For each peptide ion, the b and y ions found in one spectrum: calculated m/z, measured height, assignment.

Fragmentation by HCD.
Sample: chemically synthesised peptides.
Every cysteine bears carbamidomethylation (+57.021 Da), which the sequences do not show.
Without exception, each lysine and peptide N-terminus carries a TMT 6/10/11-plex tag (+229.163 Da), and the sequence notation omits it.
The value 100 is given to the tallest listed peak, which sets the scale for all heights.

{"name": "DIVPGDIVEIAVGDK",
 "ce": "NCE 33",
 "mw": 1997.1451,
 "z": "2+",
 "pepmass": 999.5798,
 "mzs": [1622.884, 1540.878, 1450.835, 1441.810, 1351.767, 1344.757, 1287.736, 1280.730, 1172.709, 1167.646, 1059.625, 1038.603, 960.556, 939.535, 831.514, 826.451, 770.943, 721.409, 718.430, 711.424, 654.402, 647.393, 557.350, 548.324, 491.303, 458.281, 376.276, 345.197],
 "intensities": [2, 2, 2, 28, 4, 2, 2, 4, 8, 6, 6, 4, 8, 6, 9, 19, 1, 2, 18, 1, 2, 13, 100, 24, 5, 58, 40, 29],
 "label": ["b14", "y13", "b12", "y12", "b11", "y11", "y10", "b10", "y9", "b9", "y8", "b8", "y7", "b7", "y6", "b6", "y13++", "y12++", "y5", "b5", "b4", "y4", "b3", "y3", "y2", "b2", "y1", "b1"]}

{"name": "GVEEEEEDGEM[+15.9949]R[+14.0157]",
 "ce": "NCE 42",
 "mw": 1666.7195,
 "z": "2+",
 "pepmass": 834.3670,
 "mzs": [1332.564, 1203.521, 1146.500, 1031.473, 902.430, 773.388, 644.345, 637.261, 522.234, 515.303, 386.260, 336.170, 287.192, 189.135],
 "intensities": [16, 23, 54, 21, 46, 62, 66, 2, 12, 76, 64, 11, 85, 100],
 "label": ["b10", "b9", "b8", "b7", "b6", "b5", "b4", "y5", "y4", "b3", "b2", "y2", "b1", "y1"]}

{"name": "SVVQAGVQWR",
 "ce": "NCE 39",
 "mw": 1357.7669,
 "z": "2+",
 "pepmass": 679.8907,
 "mzs": [1042.579, 998.583, 943.511, 870.525, 844.442, 771.456, 716.384, 714.435, 645.347, 643.398, 588.325, 515.339, 489.257, 416.271, 361.198, 317.202, 175.119],
 "intensities": [17, 16, 26, 27, 23, 63, 21, 25, 16, 50, 3, 63, 10, 84, 21, 100, 96],
 "label": ["y9", "b8", "y8", "b7", "y7", "b6", "y6", "b5", "y5", "b4", "y4", "b3", "y3", "b2", "y2", "b1", "y1"]}